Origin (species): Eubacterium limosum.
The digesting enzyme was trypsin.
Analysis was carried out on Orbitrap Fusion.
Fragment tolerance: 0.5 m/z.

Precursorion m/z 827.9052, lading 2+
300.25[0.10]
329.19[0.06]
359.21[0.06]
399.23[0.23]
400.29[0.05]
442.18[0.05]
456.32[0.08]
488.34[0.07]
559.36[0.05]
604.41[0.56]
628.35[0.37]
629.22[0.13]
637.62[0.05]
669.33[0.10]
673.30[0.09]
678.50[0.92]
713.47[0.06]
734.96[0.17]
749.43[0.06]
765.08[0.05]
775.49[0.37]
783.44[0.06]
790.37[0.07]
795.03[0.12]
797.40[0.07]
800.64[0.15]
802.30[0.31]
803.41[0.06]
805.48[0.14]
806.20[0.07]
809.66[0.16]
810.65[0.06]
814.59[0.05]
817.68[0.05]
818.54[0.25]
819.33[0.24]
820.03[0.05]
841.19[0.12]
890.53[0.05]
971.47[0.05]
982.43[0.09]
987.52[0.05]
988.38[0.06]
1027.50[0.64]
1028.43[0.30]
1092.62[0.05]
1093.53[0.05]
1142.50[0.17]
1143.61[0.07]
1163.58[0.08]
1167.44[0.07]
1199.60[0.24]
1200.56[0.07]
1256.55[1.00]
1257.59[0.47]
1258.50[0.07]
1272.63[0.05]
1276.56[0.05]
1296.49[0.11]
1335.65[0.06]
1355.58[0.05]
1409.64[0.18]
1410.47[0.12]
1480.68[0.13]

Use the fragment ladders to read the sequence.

Precursor at m/z 827.9052 and 2+, hence neutral mass 1653.796 Da.

Beginning at water plus a proton (19.018), read the y ions from the C-terminus:
y(n) 359.21: +340.19 = a stretch of undetermined residues
y(n) 488.34: +129.13 = E
y(n) 559.36: +71.02 = A
y(n) 673.30: +113.94 = N
y(n) 802.30: +129.00 = E
y(n) 1027.50: +225.20 = a gap that may be K/Q + P (this step gives no order)
y(n) 1142.50: +115.00 = D
y(n) 1199.60: +57.10 = G
y(n) 1256.55: +56.95 = G
y(n) 1355.58: +99.03 = V
Final y -> MH+: 299.22 = a gap that may be L/I + W (this step gives no order)

Reading from the N-terminal end, the b series starts at a proton (1.007):
b(n) 300.25: +299.24 = a gap that may be L/I + W (this step gives no order)
b(n) 399.23: +98.98 = V
b(n) 456.32: +57.09 = G
b(n) 628.35: +172.03 = a gap that may be A + T, or D + G (this step gives no order)
b(n) 982.43: +354.08 = a stretch of undetermined residues
b(n) 1167.44: +185.01 = a gap that may be A + N, or G + K/Q (this step gives no order)
b(n) 1296.49: +129.05 = E
b(n) 1409.64: +113.15 = L/I
b(n) 1480.68: +71.04 = A
The last b ion falls 156.11 short of MH+ minus water, which corresponds to R

These steps get as far as {299.24}VGGD{225.20}ENAELAR, leaving the gaps open. Read L as L or I.

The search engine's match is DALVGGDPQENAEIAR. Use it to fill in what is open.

DAL weighs 299.148, for the gap of 299.24.
PQ weighs 225.111, for the gap of 225.20.
Total: 1653.796 Da calculated, 1653.796 Da from the precursor.

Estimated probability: 0.99
Identified fragments: [(300.25, "b3"), (359.21, "y3"), (399.23, "b4"), (400.29, "b4 isotope"), (456.32, "b5"), (488.34, "y4"), (559.36, "y5"), (628.35, "b7"), (629.22, "b7 isotope"), (669.33, "y13-H2O++"), (673.30, "y6"), (678.50, "y13++"), (734.96, "y14++"), (802.30, "y7"), (803.41, "y7 isotope"), (982.43, "b10"), (1027.50, "y9"), (1028.43, "y9 isotope"), (1142.50, "y10"), (1143.61, "y10 isotope"), (1167.44, "b12"), (1199.60, "y11"), (1200.56, "y11 isotope"), (1256.55, "y12"), (1257.59, "y12 isotope"), (1296.49, "b13"), (1355.58, "y13"), (1409.64, "b14"), (1410.47, "b14 isotope"), (1480.68, "b15")]